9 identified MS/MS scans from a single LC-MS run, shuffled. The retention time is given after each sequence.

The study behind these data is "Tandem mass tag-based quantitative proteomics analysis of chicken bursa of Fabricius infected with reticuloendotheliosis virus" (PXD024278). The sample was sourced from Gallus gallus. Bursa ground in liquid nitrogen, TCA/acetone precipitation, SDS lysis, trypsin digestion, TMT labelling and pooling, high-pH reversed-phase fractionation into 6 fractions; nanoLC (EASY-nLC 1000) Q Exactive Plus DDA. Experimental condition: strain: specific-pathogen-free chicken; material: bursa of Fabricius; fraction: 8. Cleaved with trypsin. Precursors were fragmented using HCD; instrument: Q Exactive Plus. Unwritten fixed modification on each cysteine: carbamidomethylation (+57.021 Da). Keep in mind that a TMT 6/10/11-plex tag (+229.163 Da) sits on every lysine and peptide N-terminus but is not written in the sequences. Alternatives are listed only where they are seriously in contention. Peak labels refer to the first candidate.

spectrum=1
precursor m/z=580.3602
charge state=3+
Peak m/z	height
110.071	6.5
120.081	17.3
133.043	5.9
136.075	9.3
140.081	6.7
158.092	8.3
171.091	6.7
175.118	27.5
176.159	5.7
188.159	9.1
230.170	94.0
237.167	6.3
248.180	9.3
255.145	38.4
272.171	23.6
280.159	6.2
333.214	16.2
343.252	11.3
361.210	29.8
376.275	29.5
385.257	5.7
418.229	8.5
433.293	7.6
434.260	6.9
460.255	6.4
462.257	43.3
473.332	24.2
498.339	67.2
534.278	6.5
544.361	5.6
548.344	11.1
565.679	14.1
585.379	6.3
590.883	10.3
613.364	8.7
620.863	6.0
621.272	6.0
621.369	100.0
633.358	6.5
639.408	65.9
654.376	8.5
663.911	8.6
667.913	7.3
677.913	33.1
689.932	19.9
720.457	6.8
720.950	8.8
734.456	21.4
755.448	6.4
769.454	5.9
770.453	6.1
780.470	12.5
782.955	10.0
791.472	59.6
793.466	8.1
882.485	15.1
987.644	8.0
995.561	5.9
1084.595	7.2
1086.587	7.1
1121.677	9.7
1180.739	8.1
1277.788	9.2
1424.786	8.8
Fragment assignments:
y1 +R 175.118
y2 +P 272.171
y3 +L 385.257
y4 +L 498.339
y5 +D 613.364
y8++ +PIK 590.883
y9++ +P 639.408
y10++ +T 689.932
b1 +M 361.210
b2 +T 462.257
b5 +PPI 769.454
b7++ +KD 621.369
b8++ +L 677.913
b9++ +L 734.456
y1-NH3 158.092
y2-NH3 255.145
a1 333.214
a2 434.260
tag ion 230.170
Top hit: MTPPIKDLLPR
Posterior probability: 0.99
Eluted at 28.4 min

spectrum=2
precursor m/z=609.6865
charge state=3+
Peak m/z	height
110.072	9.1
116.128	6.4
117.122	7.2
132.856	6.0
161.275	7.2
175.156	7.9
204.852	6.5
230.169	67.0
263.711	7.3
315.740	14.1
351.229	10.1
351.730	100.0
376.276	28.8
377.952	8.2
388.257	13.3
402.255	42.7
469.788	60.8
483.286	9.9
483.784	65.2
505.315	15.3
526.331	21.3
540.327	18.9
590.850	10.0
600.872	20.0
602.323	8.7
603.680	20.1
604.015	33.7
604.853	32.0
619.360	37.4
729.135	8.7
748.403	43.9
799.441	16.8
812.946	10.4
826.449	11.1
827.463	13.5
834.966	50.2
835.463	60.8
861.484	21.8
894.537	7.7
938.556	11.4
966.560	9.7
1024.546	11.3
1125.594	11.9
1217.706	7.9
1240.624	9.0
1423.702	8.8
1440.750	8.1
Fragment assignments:
y1 +K 376.276
y2 +E 505.315
y3 +N 619.360
y4 +E 748.403
y5 +I 861.484
y6 +Y 1024.546
y7 +T 1125.594
y8 +D 1240.624
b2++ +KD 351.730
b3++ +T 402.255
b4 +Y 966.560
b4++ 483.784
b5++ +I 540.327
b6++ +E 604.853
precursor-H2O+++ 603.680
precursor-NH3+++ 604.015
tag ion 230.169
Top hit: KDTYIENEK
Posterior probability: 0.99
Eluted at 15.0 min

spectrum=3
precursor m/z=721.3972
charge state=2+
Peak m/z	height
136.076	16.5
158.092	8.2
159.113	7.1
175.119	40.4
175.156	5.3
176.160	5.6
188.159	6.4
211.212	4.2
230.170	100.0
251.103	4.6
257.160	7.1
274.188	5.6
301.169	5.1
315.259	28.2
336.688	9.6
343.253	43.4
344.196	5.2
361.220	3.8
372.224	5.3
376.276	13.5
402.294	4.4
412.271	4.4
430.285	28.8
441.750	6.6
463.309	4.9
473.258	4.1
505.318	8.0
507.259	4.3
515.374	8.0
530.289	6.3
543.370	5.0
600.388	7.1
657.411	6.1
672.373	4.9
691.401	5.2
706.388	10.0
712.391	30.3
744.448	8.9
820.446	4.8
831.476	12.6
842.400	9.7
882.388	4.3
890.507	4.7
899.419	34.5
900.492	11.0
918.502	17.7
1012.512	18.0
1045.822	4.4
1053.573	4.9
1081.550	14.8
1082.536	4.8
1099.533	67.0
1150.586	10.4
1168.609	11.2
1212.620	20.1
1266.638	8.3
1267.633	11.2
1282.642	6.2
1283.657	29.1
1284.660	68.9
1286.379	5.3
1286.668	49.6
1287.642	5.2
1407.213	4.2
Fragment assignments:
y1 +R 175.119
y2 +V 274.188
y3 +S 361.220
y8 842.400
y9 +G 899.419
y10 +L 1012.512
y11 +S 1099.533
b1 +I 343.253
b2 +S 430.285
b3 +L 543.370
b4 +G 600.388
b5 +G 657.411
b6 +S 744.448
b7 +S 831.476
b8 +S 918.502
b10 +YS 1168.609
y1-NH3 158.092
y2-NH3 257.160
y3-NH3 344.196
y4-NH3 507.259
y9-NH3 882.388
b2-H2O 412.271
b8-H2O 900.492
b10-H2O 1150.586
a1 315.259
a2 402.294
a3 515.374
precursor-H2O++ 712.391
int. SY 251.103
Y immonium 136.076
tag ion 230.170
Top hit: ISLGGSSSYSVR
Posterior probability: 0.99
Eluted at 20.1 min

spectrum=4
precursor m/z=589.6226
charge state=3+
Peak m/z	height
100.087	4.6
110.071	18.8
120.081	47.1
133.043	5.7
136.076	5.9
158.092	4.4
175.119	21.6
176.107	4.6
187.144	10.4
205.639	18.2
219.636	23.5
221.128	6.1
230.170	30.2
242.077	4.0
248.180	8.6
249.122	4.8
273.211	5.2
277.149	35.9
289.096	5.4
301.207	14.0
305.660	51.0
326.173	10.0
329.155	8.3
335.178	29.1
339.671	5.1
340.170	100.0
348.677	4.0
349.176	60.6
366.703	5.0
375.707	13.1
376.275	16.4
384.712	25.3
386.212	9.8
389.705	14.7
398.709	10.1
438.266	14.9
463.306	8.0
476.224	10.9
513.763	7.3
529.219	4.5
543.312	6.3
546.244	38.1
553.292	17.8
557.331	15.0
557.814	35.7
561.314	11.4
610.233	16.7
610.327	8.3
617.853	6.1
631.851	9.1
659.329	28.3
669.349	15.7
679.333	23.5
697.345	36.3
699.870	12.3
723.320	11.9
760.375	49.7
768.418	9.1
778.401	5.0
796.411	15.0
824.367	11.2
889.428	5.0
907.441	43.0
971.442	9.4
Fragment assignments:
y1 +R 175.119
y5 723.320
y6 +T 824.367
y7 +F 971.442
b1 +A 301.207
b2 +H 438.266
b2++ 219.636
b3 +D 553.292
b3++ 277.149
b4++ +G 305.660
b5 +S 697.345
b5++ 349.176
b6 +V 796.411
b6++ 398.709
b10++ 659.329
y1-NH3 158.092
y3-CH4SO 386.212
y4-CH4SO 546.244
y6-CH4SO 760.375
y7-CH4SO 907.441
b5-H2O 679.333
b5-H2O++ 340.170
b6-H2O 778.401
b6-H2O++ 389.705
b8-H2O++ 513.763
a1 273.211
a5 669.349
a6 768.418
int. FT-CO 221.128
int. FT 249.122
int. CQ 289.096
H immonium 110.071
F immonium 120.081
C(cam) immonium 133.043
tag ion 230.170
Top hit: AHDGSVFTLCQM[Oxidation]R
Posterior probability: 0.99
Eluted at 16.7 min

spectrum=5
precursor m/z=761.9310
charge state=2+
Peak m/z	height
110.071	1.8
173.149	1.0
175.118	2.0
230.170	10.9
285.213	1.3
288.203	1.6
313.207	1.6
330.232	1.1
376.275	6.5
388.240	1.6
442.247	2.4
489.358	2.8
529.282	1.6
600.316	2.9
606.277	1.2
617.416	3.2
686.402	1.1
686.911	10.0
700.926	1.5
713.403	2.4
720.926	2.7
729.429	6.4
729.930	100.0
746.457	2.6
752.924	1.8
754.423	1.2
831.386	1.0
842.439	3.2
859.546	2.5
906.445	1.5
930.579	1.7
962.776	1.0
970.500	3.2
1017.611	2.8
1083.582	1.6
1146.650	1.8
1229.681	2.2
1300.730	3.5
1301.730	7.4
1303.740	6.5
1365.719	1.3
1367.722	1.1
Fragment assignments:
y1 +K 376.275
y2 +L 489.358
y3 +Q 617.416
y4 +E 746.457
y5 +L 859.546
y6 +A 930.579
y7 +S 1017.611
y8 +E 1146.650
b6 906.445
y4-NH3 729.429
b2-CH4SO 442.247
b3-CH4SO 529.282
b4-CH4SO 600.316
b5-CH4SO 713.403
b6-CH4SO 842.439
b7-CH4SO 970.500
b8-CH4SO 1083.582
precursor-CH4SO++ 729.930
precursor-H2O++ 752.924
tag ion 230.170
Top hit: M[Oxidation]ESALEQLK
Posterior probability: 0.99
Eluted at 20.9 min

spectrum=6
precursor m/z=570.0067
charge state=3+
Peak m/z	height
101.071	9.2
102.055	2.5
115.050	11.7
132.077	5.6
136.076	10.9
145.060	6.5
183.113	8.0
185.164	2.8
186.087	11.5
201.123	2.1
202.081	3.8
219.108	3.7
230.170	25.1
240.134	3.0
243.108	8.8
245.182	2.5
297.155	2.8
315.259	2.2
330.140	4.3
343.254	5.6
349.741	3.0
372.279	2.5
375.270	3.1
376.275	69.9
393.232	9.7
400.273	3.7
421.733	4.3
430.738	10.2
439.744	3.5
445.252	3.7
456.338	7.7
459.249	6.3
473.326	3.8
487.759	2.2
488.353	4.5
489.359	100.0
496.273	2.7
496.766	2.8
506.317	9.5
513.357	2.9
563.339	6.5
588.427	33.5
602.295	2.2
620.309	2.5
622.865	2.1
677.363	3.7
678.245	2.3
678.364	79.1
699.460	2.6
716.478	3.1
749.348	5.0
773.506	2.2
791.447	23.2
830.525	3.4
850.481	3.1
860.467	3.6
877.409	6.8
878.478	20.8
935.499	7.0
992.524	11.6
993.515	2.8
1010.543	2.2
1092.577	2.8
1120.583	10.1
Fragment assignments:
y1 +K 376.275
y2 +L 489.359
y2++ 245.182
y3 +V 588.427
y4 +Q 716.478
y5 +G 773.506
y6 +G 830.525
b1 +Y 393.232
b2 +L 506.317
b3 +G 563.339
b4 +D 678.364
b5 +L 791.447
b6 +S 878.478
b7 +G 935.499
b8 +G 992.524
b9 +Q 1120.583
y4-NH3 699.460
b6-H2O 860.467
a6 850.481
int. GG 115.050
int. SG 145.060
int. LS-H2O 183.113
int. GQ 186.087
int. LS 201.123
int. SGG 202.081
int. GGQ 243.108
int. SGGQ 330.140
Q immonium 101.071
Y immonium 136.076
tag ion 230.170
Top hit: YLGDLSGGQVLK
Posterior probability: 0.99
Eluted at 27.2 min

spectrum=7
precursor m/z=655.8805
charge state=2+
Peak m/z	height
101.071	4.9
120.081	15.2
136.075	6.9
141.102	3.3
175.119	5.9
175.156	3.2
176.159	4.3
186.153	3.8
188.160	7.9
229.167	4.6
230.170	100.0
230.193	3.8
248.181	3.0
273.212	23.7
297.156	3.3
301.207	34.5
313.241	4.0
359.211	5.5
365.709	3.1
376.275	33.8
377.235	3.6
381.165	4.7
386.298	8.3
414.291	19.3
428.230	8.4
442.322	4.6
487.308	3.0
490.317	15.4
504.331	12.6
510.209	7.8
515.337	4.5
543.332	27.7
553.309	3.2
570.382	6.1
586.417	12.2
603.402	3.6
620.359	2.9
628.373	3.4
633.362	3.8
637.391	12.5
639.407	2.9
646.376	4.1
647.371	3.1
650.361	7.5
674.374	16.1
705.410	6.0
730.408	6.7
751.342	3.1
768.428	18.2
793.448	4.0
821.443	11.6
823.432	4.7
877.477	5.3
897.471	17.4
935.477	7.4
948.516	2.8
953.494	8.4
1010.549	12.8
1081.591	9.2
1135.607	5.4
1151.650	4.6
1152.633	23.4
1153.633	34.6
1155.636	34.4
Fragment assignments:
y1 +K 376.275
y2 +N 490.317
y3 +F 637.391
y4 +M 768.428
y5 +E 897.471
y6 +I 1010.549
b1 +A 301.207
b2 +I 414.291
b3 +E 543.332
b4 +M 674.374
b5 +F 821.443
b6 +N 935.477
y3-NH3 620.359
a1 273.212
a2 386.298
a3 515.337
a4 646.376
a5 793.448
precursor-NH3++ 647.371
F immonium 120.081
tag ion 230.170
Top hit: AIEMFNK
Posterior probability: 0.99
Eluted at 24.9 min

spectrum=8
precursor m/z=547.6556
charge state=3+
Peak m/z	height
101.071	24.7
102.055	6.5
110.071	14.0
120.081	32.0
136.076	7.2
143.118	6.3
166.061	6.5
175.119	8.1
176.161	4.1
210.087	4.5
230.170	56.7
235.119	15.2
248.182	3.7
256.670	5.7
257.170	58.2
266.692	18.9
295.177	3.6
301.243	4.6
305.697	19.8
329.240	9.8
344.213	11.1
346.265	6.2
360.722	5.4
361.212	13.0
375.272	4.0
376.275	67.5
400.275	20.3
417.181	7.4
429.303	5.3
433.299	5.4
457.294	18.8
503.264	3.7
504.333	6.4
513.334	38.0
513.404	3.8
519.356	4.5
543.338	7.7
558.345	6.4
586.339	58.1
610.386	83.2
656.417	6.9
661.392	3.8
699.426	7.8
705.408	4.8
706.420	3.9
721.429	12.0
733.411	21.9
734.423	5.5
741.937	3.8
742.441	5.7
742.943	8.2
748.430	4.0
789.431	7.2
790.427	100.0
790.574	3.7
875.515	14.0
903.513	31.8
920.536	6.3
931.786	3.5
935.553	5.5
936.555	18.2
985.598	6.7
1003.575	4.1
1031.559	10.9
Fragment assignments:
y1 +K 376.275
y2 +H 513.334
y2++ 257.170
y3 +P 610.386
y3++ 305.697
b1 +N 344.213
b2 +L 457.294
b3 +E 586.339
b4 +F 733.411
b5 +G 790.427
b6 +L 903.513
y4-NH3++ 361.212
a2 429.303
a3 558.345
a4 705.408
a6 875.515
int. PH 235.119
Q immonium 101.071
E immonium 102.055
H immonium 110.071
F immonium 120.081
tag ion 230.170
Top hit: NLEFGLQPHK
Posterior probability: 0.99
Eluted at 22.4 min

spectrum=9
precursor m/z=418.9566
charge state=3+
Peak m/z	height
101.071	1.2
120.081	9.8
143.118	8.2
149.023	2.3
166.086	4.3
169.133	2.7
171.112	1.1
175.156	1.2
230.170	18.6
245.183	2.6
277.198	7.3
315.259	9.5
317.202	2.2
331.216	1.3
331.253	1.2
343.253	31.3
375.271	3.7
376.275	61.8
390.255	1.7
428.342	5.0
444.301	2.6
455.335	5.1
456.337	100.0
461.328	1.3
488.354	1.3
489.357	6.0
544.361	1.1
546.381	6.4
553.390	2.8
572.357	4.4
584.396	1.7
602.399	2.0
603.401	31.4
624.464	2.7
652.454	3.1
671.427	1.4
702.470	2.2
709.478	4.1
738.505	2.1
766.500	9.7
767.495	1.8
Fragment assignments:
y1 +K 376.275
y2 +I 489.357
y2++ 245.183
y3 +G 546.381
y4 +G 603.401
y5 +V 702.470
b1 +I 343.253
b2 +L 456.337
b3 +P 553.390
b4 +V 652.454
b5 +G 709.478
b6 +G 766.500
a1 315.259
a2 428.342
a4 624.464
a6 738.505
int. GI-CO 143.118
int. GI 171.112
tag ion 230.170
Top hit: ILPVGGIK
Posterior probability: 0.99
Eluted at 28.5 min